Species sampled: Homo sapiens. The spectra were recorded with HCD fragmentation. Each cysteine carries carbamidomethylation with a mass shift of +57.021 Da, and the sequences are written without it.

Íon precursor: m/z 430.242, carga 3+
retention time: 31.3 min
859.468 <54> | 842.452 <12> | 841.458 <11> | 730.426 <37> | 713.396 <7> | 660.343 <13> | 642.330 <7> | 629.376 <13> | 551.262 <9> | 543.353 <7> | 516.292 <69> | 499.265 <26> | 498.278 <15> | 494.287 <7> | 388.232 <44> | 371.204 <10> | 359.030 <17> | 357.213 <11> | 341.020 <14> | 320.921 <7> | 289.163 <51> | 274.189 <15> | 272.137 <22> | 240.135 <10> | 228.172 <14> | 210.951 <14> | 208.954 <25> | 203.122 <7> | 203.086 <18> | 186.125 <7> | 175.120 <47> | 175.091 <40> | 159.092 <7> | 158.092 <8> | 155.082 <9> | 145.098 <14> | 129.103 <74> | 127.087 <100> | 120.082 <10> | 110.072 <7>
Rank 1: [+42.0106]-KMKETLQNVR (confidence 98%)
Modifications: acetylation on the N-terminus; Theoretical neutral mass: 1287.6969 Da; Bonds covered: 8 of 9; Observed mass: 1287.704 Da; Stretches of unproven order: K1-M2
Peak identities: 516.292 (y4), 859.468 (y7), 175.120 (y1), 388.232 (y3), 730.426 (y6), 499.265 (y4-NH3), 274.189 (y2), 498.278 (y4-H2O), 660.343 (b5), 629.376 (y5), 841.458 (y7-H2O), 371.204 (y3-NH3), 158.092 (y1-NH3), 642.330 (b5-H2O), 494.287 (y8^2), 713.396 (y6-NH3)